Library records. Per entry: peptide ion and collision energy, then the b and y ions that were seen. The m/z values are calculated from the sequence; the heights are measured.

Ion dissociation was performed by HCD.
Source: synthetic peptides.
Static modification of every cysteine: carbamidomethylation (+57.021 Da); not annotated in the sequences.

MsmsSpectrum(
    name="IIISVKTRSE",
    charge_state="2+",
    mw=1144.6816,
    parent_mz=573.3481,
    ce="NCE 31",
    mz_values=np.array([148.060,227.175,310.672,340.259,360.206,391.194,403.722,427.292,456.305,460.264,492.241,499.821,516.806,526.360,620.336,719.405,806.437,919.521,1032.605]),
    intensity_values=np.array([7,54,2,8,3,3,19,4,5,100,15,3,32,2,30,15,58,69,3]),
    ion=["y1+","b2+","y5++","b3+","y6++","y3+","y7++","b4+","b8++","y8++","y4+","b9++","y9++","b5+","y5+","y6+","y7+","y8+","y9+"]
)

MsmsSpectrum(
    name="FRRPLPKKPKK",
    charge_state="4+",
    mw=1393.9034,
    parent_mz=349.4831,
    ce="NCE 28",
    mz_values=np.array([147.113,186.634,230.643,250.681,275.208,304.177,335.711,341.891,363.255,372.261,374.242,384.237,416.940,448.285,460.278,500.355,512.332,670.415,725.503,767.468]),
    intensity_values=np.array([12,20,15,3,17,1,25,76,5,63,5,12,24,100,5,7,35,3,3,2]),
    ion=["y1+","y3++","b3++","y4++","y2+","b2+","b5++","b8+++","y6++","y3+","b9+++","b6++","b10+++","b7++","b3+","y4+","b8++","b5+","y6+","b6+"]
)

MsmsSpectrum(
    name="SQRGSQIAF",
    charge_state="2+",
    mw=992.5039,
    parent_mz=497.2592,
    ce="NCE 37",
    mz_values=np.array([166.086,216.098,237.123,258.630,322.659,372.199,379.201,429.220,516.253,644.311,757.395,828.432]),
    intensity_values=np.array([63,3,18,2,5,5,2,4,8,100,24,14]),
    ion=["y1+","b2+","y2+","b5++","b6++","b3+","b7++","b4+","b5+","b6+","b7+","b8+"]
)

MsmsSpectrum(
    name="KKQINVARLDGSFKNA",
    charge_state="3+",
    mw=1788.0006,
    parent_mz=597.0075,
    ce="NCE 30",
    mz_values=np.array([129.102,204.098,257.197,332.193,385.256,583.854,623.315,646.341,655.881,702.883,729.415,766.913,793.462,830.960]),
    intensity_values=np.array([89,43,18,11,7,18,7,7,21,14,82,43,100,29]),
    ion=["b2++","y2+","b2+","y3+","b3+","b10++","y6+","y12++","b12++","y13++","b13++","y14++","b14++","y15++"]
)

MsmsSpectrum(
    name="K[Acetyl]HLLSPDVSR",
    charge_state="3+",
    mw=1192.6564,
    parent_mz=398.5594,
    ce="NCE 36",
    mz_values=np.array([175.119,262.151,287.153,308.172,311.190,361.219,421.256,476.246,534.340,573.299,621.372,660.331]),
    intensity_values=np.array([24,22,18,100,4,61,62,69,8,30,5,2]),
    ion=["y1+","y2+","y5++","b2+","b5++","y3+","b3+","y4+","b4+","y5+","b5+","y6+"]
)

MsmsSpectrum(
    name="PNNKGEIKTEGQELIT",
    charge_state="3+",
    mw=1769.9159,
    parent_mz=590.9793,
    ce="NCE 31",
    mz_values=np.array([120.066,212.103,233.150,441.246,454.241,511.262,556.291,584.801,640.305,648.831,713.352,753.389,769.894,826.436,881.484,982.532]),
    intensity_values=np.array([37,6,19,2,7,2,4,2,11,19,100,17,94,13,5,2]),
    ion=["y1+","b2+","y2+","b8++","b4+","b5+","b10++","b11++","b6+","b12++","b13++","b7+","b14++","b15++","b8+","b9+"]
)

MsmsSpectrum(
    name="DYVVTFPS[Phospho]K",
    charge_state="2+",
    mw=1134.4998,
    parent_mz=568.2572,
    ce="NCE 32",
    mz_values=np.array([147.113,279.098,378.166,411.164,477.234,558.232,659.280,758.348,857.417]),
    intensity_values=np.array([35,100,32,19,4,9,18,19,8]),
    ion=["y1+","b2+","b3+","y3+","b4+","y4+","y5+","y6+","y7+"]
)

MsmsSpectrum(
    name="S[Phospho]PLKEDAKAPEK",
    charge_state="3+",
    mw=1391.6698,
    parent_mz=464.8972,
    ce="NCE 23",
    mz_values=np.array([147.113,265.058,286.674,322.192,373.208,378.142,379.706,444.245,508.275,564.817,613.343,623.789,750.307]),
    intensity_values=np.array([7,1,3,100,3,1,2,12,6,5,2,6,13]),
    ion=["y1+","b2+","y5++","y6++","y3+","b3+","y7++","y4+","y9++","y10++","y11++","b11++","b6+"]
)

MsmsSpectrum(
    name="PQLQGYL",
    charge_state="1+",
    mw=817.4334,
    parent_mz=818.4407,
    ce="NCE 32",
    mz_values=np.array([132.102,226.119,295.165,339.203,352.187,467.261,480.245,524.283,593.329,687.346]),
    intensity_values=np.array([1,100,6,52,4,25,8,8,7,11]),
    ion=["y1+","b2+","y2+","b3+","y3+","b4+","y4+","b5+","y5+","b6+"]
)

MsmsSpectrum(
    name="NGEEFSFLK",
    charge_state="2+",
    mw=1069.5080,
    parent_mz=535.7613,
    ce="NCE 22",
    mz_values=np.array([147.113,172.072,260.197,301.114,385.708,407.265,430.157,450.229,478.740,494.297,577.225,641.366,664.257,770.408,811.326,899.451,924.410,956.472]),
    intensity_values=np.array([29,45,15,50,2,14,17,3,10,39,4,59,1,100,2,36,4,31]),
    ion=["y1+","b2+","y2+","b3+","y6++","y3+","b4+","y7++","y8++","y4+","b5+","y5+","b6+","y6+","b7+","y7+","b8+","y8+"]
)

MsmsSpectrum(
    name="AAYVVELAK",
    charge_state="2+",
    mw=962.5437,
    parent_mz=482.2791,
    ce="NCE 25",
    mz_values=np.array([143.081,147.113,218.150,306.145,331.234,405.213,411.242,446.761,460.277,504.282,559.345,658.413,821.477,892.514]),
    intensity_values=np.array([36,4,6,29,6,8,50,3,13,1,98,82,100,13]),
    ion=["b2+","y1+","y2+","b3+","y3+","b4+","y7++","y8++","y4+","b5+","y5+","y6+","y7+","y8+"]
)

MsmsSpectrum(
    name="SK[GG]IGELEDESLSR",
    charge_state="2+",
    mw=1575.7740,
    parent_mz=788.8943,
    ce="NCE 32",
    mz_values=np.array([175.119,262.151,330.177,375.235,443.261,462.267,500.283,591.310,629.325,706.337,742.409,835.379,948.463,1077.506,1134.527,1247.611]),
    intensity_values=np.array([7,3,23,2,23,9,2,17,4,11,2,16,27,10,100,77]),
    ion=["y1+","y2+","b2+","y3+","b3+","y4+","b4+","y5+","b5+","y6+","b6+","y7+","y8+","y9+","y10+","y11+"]
)

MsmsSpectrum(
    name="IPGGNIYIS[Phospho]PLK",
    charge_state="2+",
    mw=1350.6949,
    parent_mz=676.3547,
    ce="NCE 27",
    mz_values=np.array([147.113,211.144,357.250,439.230,524.248,552.314,619.813,637.332,715.377,800.395,828.461,913.479,1027.522,1084.544,1141.565,1205.597,1238.618]),
    intensity_values=np.array([5,5,8,4,5,4,100,3,3,8,3,3,2,2,17,2,7]),
    ion=["y1+","b2+","y3+","b5+","y4+","b6+","y11++","y5+","b7+","y6+","b8+","y7+","y8+","y9+","y10+","b11+","y11+"]
)